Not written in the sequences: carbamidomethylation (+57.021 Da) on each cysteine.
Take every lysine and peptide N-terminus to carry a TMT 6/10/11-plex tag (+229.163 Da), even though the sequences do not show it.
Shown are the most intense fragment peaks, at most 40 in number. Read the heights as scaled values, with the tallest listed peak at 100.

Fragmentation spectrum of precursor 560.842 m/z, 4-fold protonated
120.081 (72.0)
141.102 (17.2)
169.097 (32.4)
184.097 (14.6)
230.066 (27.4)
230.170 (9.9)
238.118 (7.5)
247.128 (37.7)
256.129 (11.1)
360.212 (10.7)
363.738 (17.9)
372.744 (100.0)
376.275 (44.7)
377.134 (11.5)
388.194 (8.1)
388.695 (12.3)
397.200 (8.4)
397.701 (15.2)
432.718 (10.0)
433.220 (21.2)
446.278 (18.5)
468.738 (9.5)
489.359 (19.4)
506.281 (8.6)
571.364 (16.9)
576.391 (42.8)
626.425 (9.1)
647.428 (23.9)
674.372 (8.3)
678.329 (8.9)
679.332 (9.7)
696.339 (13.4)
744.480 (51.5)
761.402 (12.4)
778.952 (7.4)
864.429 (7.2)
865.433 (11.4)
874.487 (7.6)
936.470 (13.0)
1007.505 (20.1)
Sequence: LEVIPIKPCNNQK
Estimated confidence: 90%
Could also be: nothing close
PTMs: only the fixed ones | Molecular formula: C92[13C]12H177N22[15N]3O26S | Monoisotopic mass: 2239.3331 Da | Explained intensity: 11% | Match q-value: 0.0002 | Organism: Oceanidesulfovibrio marinus | Precursor neutral mass: 2239.339 Da | Stretches of unproven order: L1-V3, P5-K7, P8-Q12
Peak labels:
m/z 376.28: y_1
m/z 571.36: b_3
m/z 230.17: whole tag
m/z 626.43: b_7 2+
m/z 778.95: y_9 2+

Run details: The sample was taken from Oceanidesulfovibrio marinus. Sample conditions: run type: fraction series; strain: CS1; material: cells. Enzymatic digestion was performed using trypsin. Precursors were fragmented using HCD; instrument: Q Exactive Plus.